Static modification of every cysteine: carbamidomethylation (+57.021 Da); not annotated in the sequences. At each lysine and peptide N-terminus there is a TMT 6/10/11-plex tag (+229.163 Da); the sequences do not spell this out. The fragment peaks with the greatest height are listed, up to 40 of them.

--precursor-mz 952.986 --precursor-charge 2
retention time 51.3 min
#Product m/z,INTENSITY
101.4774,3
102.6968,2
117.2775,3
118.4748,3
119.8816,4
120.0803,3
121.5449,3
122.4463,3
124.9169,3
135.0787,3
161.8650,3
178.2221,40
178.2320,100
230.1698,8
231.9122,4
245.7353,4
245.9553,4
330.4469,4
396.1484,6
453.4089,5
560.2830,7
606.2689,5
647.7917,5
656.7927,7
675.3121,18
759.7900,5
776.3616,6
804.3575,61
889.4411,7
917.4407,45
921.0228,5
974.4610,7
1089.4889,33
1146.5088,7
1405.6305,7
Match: SQDDEIGDGTTGVVVLA
Probability correct: 99%
Other possibilities: nothing close
Mods: only the fixed ones
Backbone bonds with an ion: 8 of 16
Measured neutral mass: 1903.957 Da
Peptide ends: one end was not made by the enzyme
Stretches of unproven order: S1-D3, T10-G12, V13-A17
Labelled peaks: b5 (804.3575), b6 (917.4407), b8 (1089.4889), b4 (675.3121), intact tag (230.1698), b9 (1146.5088), b12 (1405.6305), a6 (889.4411), b3 (560.2830), b7 (974.4610), a5 (776.3616)

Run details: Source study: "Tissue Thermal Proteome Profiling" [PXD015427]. The sample derives from Rattus norvegicus. The peptides result from digestion with trypsin. Instrument = Q Exactive; fragmentation = HCD.